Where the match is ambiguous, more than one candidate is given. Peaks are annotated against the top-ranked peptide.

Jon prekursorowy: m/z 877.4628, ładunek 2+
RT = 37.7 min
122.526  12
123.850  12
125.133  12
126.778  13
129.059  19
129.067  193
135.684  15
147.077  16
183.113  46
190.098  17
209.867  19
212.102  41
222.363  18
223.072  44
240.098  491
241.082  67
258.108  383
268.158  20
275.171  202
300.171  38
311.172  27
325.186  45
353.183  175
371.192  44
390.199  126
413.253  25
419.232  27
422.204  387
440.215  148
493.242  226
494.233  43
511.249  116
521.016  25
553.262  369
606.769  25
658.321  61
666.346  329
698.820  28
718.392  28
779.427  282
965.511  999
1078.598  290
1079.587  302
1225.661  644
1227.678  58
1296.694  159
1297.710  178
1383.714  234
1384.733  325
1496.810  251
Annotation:
965.511	y8
1225.661	y10
240.098	b2-H2O
258.108	b2
553.262	y5
666.346	y6
1078.598	y9
779.427	y7
1496.810	y13
1383.714	y12
275.171	y3
129.067	int GA
353.183	b3-H2O
1296.694	y11
440.215	b4-H2O
390.199	y4
511.249	b5-H2O
241.082	b2-NH3
658.321	b6-H2O
371.192	b3
300.171	int IW
419.232	int LSAF
413.253	int IWL
Sequences that fit:
#1 EQLSAFIWLLYDGAK	99%
Theoretical neutral mass: 1752.9087 Da; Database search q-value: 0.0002; Source protein: Chaperone protein HtpG (htpG, P56116); Location: 582-596; Organism: Helicobacter pylori; Observed mass: 1752.911 Da; Residues whose order the peaks leave open: E1-Q2, G13-K15

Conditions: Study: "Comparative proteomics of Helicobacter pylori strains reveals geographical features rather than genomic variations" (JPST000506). Sample details: organism: Helicobacter pylori. Digest: trypsin.